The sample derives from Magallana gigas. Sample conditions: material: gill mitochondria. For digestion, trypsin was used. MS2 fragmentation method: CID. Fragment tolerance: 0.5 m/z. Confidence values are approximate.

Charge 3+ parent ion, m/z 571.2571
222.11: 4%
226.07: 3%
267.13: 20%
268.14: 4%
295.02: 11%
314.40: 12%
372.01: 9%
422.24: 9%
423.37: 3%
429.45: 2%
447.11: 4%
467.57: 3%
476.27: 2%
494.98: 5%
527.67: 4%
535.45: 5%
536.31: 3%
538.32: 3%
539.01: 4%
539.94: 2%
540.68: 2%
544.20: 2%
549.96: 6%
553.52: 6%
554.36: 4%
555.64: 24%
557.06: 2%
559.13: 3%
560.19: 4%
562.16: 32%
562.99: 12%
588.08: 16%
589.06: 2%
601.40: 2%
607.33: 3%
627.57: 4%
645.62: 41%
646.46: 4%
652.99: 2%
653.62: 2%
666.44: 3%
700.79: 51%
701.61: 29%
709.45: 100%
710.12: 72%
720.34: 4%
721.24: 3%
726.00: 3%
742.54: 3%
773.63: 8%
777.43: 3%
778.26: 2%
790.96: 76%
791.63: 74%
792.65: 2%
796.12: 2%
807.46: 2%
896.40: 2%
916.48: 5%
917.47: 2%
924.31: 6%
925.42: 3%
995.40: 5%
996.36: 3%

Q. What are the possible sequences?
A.
* MYQDWMDDPINKR (confidence 99%)

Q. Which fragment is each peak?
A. 267.13 (a_2), 295.02 (b_2), 314.40 (y_5 2+), 372.01 (y_6 2+), 494.98 (y_8 2+), 538.32 (b_4), 588.08 (y_9 2+), 645.62 (y_10 2+), 709.45 (y_11 2+), 742.54 (y_6), 790.96 (y_12 2+)